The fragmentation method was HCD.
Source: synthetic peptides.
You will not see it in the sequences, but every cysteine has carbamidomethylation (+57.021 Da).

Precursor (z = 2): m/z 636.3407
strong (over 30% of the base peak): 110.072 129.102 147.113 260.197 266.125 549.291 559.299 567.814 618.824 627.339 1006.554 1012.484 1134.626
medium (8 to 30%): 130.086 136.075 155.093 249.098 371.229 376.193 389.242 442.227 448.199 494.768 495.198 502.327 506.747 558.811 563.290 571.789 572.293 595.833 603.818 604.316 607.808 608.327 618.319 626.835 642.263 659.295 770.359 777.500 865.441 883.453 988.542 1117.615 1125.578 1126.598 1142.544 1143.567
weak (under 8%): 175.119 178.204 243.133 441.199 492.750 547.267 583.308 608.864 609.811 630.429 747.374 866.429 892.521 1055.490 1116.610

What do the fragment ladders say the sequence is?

The precursor, m/z 636.3407 with charge state 2+, has neutral mass 1270.667 Da.

y ions read from the C-terminal end; the starting point is water plus a proton (19.018):
y1 147.113: +128.095 = K
y2 260.197: +113.084 = L/I
y3 389.242: +129.045 = E
y4 502.327: +113.085 = L/I
y5 630.429: +128.102 = K
y6 777.500: +147.071 = F
y7 892.521: +115.021 = D
y8 1006.554: +114.033 = N
y9 1134.626: +128.072 = Q
Intact peptide (MH+) less the final y ion: 137.05 = H

b ladder from the N-terminus, baseline proton = 1.007:
b2 266.125: +265.118 = a gap that fits H + Q (order open)
b4 495.198: +229.073 = a gap that fits D + N (order open)
b5 642.263: +147.065 = F
b6 770.359: +128.096 = K
b7 883.453: +113.094 = L/I
b8 1012.484: +129.031 = E
b9 1125.578: +113.094 = L/I
End of the b ladder to MH+ - H2O: 128.09 = K

Peptide matched to the spectrum: HQNDFKIELK, computed mass 1270.667 Da. The mass differences alone cannot distinguish L from I.

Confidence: high, 99%
Identified fragments: 110.072 immonium H; 129.102 y1-H2O; 130.086 y1-NH3; 147.113 y1; 243.133 int(IE); 249.098 b2-NH3; 260.197 y2; 266.125 b2; 371.229 y3-H2O; 389.242 y3; 442.227 b7²⁺; 494.768 y8-H2O²⁺; 495.198 b4; 502.327 y4; 506.747 b8²⁺; 558.811 y9-H2O²⁺; 559.299 y9-NH3²⁺; 563.290 b9²⁺; 567.814 y9²⁺; 627.339 parent-H2O²⁺; 630.429 y5; 642.263 b5; 770.359 b6; 777.500 y6; 865.441 b7-H2O; 866.429 b7-NH3; 883.453 b7; 892.521 y7; 988.542 y8-H2O; 1006.554 y8; 1012.484 b8; 1116.610 y9-H2O; 1125.578 b9; 1134.626 y9